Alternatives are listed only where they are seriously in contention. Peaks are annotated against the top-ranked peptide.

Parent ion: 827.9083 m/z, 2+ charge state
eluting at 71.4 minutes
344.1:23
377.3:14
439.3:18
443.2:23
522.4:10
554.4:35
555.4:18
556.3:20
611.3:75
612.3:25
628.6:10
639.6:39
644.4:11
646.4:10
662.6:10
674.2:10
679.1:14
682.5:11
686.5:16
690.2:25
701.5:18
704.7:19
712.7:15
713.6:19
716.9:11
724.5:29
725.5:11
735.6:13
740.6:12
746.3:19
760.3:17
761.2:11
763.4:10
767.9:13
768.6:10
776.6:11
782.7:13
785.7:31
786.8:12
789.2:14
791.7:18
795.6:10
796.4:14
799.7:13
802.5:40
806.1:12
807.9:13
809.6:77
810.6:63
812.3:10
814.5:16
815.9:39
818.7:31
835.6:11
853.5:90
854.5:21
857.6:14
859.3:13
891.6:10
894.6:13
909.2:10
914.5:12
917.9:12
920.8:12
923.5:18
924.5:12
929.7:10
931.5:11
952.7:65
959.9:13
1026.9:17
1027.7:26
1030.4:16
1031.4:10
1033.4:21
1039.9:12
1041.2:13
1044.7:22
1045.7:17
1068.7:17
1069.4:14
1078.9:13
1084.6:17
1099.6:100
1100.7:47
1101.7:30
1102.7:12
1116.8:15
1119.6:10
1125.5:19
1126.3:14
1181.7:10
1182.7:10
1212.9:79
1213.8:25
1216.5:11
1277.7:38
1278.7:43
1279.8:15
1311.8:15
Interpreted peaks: {"439.3": "y3 +TYR", "554.4": "y4 +D", "611.3": "y5 +G", "724.5": "y6 +L", "853.5": "y7 +E", "952.7": "y8 +V", "1099.6": "y9 +F", "1212.9": "y10 +I", "1311.8": "y11 +V", "344.1": "b3 +NND", "443.2": "b4 +V", "556.3": "b5 +I", "802.5": "b7 +FV", "931.5": "b8 +E", "1044.7": "b9 +L", "686.5": "b6-NH3", "914.5": "b8-NH3", "1027.7": "b9-NH3", "818.7": "parent-H2O++", "612.3": "y5 isotope", "725.5": "y6 isotope", "854.5": "y7 isotope", "1045.7": "b9 isotope", "1100.7": "y9 isotope", "1213.8": "y10 isotope"}
Top hit: NNDVIFVELGDTYR
Confidence: 99%
Alternatives: none
Molecular formula: C73H111N19O25; Calculated monoisotopic mass: 1653.7999 Da; Precursor mass error: +1.3 ppm; Intensity explained: 41%; Neutral mass: 1653.802 Da; Order not shown by the fragments: N1-D3, T12-R14

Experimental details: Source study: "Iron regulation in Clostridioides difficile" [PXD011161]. The sample originates from Clostridioides difficile 050-P50-2011. Recorded for this sample: material: cells (cytoplasmic proteome); genotype: wild type; treatment: high iron; dose: 15 µM iron; time: exponential growth phase; medium: Clostridium difficile minimal medium (CDMM). Cleaved with trypsin. Instrument = LTQ Orbitrap Elite; fragmentation = CID. Fragment masses are of low resolution, good to about 0.5 m/z.